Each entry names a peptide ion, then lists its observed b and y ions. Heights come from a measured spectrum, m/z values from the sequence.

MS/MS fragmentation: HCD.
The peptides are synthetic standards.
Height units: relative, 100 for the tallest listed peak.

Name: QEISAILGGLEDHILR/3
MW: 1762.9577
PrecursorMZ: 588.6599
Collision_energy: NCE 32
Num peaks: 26
175.12 15 y1+
258.11 25 b2+
269.68 5 y4++
288.20 13 y2+
371.19 10 b3+
391.71 7 y6++
401.29 6 y3+
448.25 13 y7++
476.76 22 y8++
505.27 77 y9++
529.26 4 b5+
538.35 21 y4+
561.82 100 y10++
618.36 38 y11++
642.35 4 b6+
653.37 29 y5+
653.88 25 y12++
697.39 40 y13++
753.94 15 y14++
782.42 40 y6+
818.46 7 y15++
869.47 11 b9+
895.50 13 y7+
952.52 16 y8+
1009.54 67 y9+
1122.63 25 y10+

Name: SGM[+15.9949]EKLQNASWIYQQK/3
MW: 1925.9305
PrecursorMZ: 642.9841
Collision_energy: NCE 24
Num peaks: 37
145.06 4 b2+
147.11 6 y1+
275.12 1 b5++
275.17 12 y2+
283.65 1 y4++
292.10 5 b3+
340.19 6 y5++
395.69 6 b7++
403.23 12 y3+
421.14 8 b4+
433.23 20 y6++
452.71 27 b8++
476.75 8 y7++
488.23 40 b9++
512.27 2 y8++
531.75 20 b10++
566.29 100 y4+
569.29 2 y9++
624.79 13 b11++
633.32 2 y10++
662.32 11 b6+
679.38 83 y5+
753.91 4 y12++
790.38 16 b7+
818.43 9 y13++
865.46 58 y6+
890.92 1 b15++
891.95 7 y14++
904.42 8 b8+
920.46 1 y15++
952.49 64 y7+
975.46 11 b9+
1023.53 8 y8+
1062.49 22 b10+
1137.57 6 y9+
1248.57 5 b11+
1361.65 1 b12+

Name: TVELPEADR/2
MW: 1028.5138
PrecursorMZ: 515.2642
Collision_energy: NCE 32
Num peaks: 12
175.12 17 y1+
201.12 62 b2+
290.15 1 y2+
294.14 22 y5++
330.17 47 b3+
350.68 2 y6++
361.18 7 y3+
443.25 4 b4+
490.23 3 y4+
587.28 100 y5+
700.36 26 y6+
829.41 79 y7+

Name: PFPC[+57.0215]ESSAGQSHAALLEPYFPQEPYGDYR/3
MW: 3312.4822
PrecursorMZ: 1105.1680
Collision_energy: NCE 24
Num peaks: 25
175.12 2 y1+
245.13 24 b2+
338.18 15 y2+
562.75 20 y9++
636.29 15 y10++
643.27 4 b12++
678.79 5 b13++
714.30 22 b14++
766.35 43 y12++
770.35 34 y6+
770.85 32 b15++
827.39 29 b16++
891.91 100 b17++
899.39 3 y7+
940.44 10 b18++
1021.97 16 b19++
1095.50 37 b20++
1124.50 68 y9+
1271.57 11 y10+
1272.58 16 b23++
1531.69 75 y12+
1535.19 70 y27++
1660.73 17 y13+
1773.81 4 y14+
1782.81 10 b17+

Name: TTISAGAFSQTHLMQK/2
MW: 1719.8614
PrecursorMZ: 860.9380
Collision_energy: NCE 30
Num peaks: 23
147.11 14 y1+
203.10 36 b2+
275.17 6 y2+
316.19 4 b3+
403.22 15 b4+
406.21 21 y3+
519.30 22 y4+
560.28 5 y9++
624.31 14 y11++
656.35 20 y5+
703.35 54 y13++
757.40 20 y6+
759.89 30 y14++
885.46 6 y7+
972.49 56 y8+
1119.56 66 y9+
1190.60 32 y10+
1202.58 5 b12+
1247.62 100 y11+
1315.66 12 b13+
1318.66 43 y12+
1405.69 50 y13+
1518.77 7 y14+

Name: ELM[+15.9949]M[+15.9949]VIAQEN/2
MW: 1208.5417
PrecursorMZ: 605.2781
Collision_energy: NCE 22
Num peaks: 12
133.06 72 y1+
262.10 53 y2+
390.16 20 y3+
390.17 20 b3+
461.20 65 y4+
574.28 37 y5+
636.27 51 b5+
749.36 100 b6+
820.39 34 y7+
820.39 34 b7+
948.45 40 b8+
1077.50 39 b9+

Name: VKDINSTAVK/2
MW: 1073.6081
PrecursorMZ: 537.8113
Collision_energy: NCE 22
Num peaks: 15
147.11 8 y1+
228.17 30 b2+
246.18 3 y2+
317.22 1 y3+
343.20 7 b3+
418.27 1 y4+
456.28 4 b4+
488.28 41 y9++
505.30 3 y5+
619.34 14 y6+
732.43 12 y7+
829.44 6 b8+
847.45 100 y8+
928.51 10 b9+
975.55 2 y9+

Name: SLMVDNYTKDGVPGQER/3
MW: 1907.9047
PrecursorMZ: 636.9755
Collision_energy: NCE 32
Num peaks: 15
175.12 8 y1+
201.12 29 b2+
293.65 34 y5++
332.16 10 b3+
489.24 10 y4+
586.29 100 y5+
682.33 9 y12++
739.85 18 y13++
742.38 14 y7+
789.38 26 y14++
854.90 37 y15++
857.41 13 y8+
985.51 8 y9+
1086.55 8 y10+
1224.56 10 b11+

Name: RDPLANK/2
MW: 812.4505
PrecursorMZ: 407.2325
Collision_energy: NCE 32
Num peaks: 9
147.11 74 y1+
261.16 51 y2+
272.14 100 b2+
332.19 12 y3+
369.19 48 b3+
482.27 63 b4+
542.33 15 y5+
553.31 100 b5+
667.35 46 b6+

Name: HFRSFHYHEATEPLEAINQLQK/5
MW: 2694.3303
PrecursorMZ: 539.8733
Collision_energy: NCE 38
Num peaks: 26
147.11 71 y1+
275.17 25 y2+
285.13 7 b2+
371.51 6 b8+++
388.26 27 y3+
414.52 45 b9+++
438.20 50 b10+++
471.89 21 b11+++
488.23 8 b7++
514.90 37 b12+++
516.31 18 y4+
547.25 38 b13+++
556.76 49 b8++
621.28 74 b9++
630.36 89 y5+
656.80 92 b10++
675.34 12 b5+
707.33 36 b11++
743.44 26 y6+
771.85 100 b12++
812.40 18 b6+
814.48 20 y7+
820.37 24 b13++
876.92 19 b14++
943.52 14 y8+
975.46 24 b7+

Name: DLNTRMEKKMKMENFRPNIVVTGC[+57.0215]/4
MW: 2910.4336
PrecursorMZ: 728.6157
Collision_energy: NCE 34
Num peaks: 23
179.05 100 y1+
229.12 12 b2+
236.07 35 y2+
330.17 4 b8+++
337.12 11 y3+
535.25 1 y5+
558.80 3 b9++
624.32 6 b10++
688.36 5 b11++
717.36 2 b17+++
753.88 4 b12++
755.37 11 b18+++
793.07 15 b19+++
818.40 3 b13++
826.09 16 b20+++
859.12 5 b21+++
860.39 2 b7+
875.43 2 b14++
988.49 3 b8+
1116.58 2 b9+
1132.56 3 b18++
1189.10 3 b19++
1238.63 4 b20++

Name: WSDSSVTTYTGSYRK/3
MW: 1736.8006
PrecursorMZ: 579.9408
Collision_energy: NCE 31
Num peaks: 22
147.11 10 y1+
274.12 13 b2+
303.21 3 y2+
305.67 6 y5++
356.19 21 y6++
389.15 3 b3+
437.72 17 y7++
466.28 5 y3+
488.25 13 y8++
538.77 36 y9++
553.31 11 y4+
588.31 16 y10++
610.33 79 y5+
631.82 18 y11++
675.34 36 y12++
711.38 100 y6+
732.85 38 y13++
776.37 66 y14++
874.44 70 y7+
975.49 52 y8+
1076.54 65 y9+
1175.61 6 y10+

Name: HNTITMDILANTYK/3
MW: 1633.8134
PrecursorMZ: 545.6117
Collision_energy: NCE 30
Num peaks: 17
147.11 33 y1+
252.11 27 b2+
263.14 5 y4++
310.18 16 y2+
353.16 19 b3+
355.20 6 y6++
411.22 17 y3+
466.24 28 b4+
525.27 18 y4+
567.29 39 b5+
596.30 99 y5+
698.33 19 b6+
709.39 100 y6+
813.36 88 b7+
822.47 10 y7+
926.44 20 b8+
937.50 24 y8+